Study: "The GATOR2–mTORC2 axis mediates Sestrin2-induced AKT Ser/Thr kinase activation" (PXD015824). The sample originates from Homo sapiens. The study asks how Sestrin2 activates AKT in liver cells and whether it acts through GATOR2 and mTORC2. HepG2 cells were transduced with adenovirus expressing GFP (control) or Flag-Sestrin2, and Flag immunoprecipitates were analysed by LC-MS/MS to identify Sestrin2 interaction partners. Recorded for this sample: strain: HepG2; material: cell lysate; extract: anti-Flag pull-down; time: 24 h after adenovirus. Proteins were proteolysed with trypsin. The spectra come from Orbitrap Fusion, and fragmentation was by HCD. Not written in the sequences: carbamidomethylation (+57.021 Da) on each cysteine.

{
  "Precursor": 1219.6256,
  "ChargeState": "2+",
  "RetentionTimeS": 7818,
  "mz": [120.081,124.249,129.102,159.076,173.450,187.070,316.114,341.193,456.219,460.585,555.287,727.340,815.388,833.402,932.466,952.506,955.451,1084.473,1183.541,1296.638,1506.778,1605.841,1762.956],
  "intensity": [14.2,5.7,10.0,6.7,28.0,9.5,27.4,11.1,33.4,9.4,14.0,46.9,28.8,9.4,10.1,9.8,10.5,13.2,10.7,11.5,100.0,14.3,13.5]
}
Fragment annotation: {"341.193": "y3 +GHK", "456.219": "y4 +N[Deamidated]", "555.287": "y5 +V", "727.340": "y7 +GD", "955.451": "y9 +LD", "1183.541": "y11 +VE", "1296.638": "y12 +L", "1506.778": "y14 +PI", "1605.841": "y15 +V", "187.070": "b2 +GE", "316.114": "b3 +E", "833.402": "b8", "932.466": "b9 +V", "129.102": "y1-18", "815.388": "b8-18", "159.076": "a2", "120.081": "immonium F"}
Suggested sequence: GEELFTGVVPILVELDGDVN[Deamidated]GHK, almost certain, 98%
Formula: C109H172N26O37
Calculated mass: 2437.2377 Da
Share of listed intensity explained: 82%
Cleavages seen: 11 of 22
Protein's organism: Aequorea victoria
Order taken from the database: G1-E2, L4-V8, P10-I11, V13-E14, L15-D16, G17-D18, G21-K23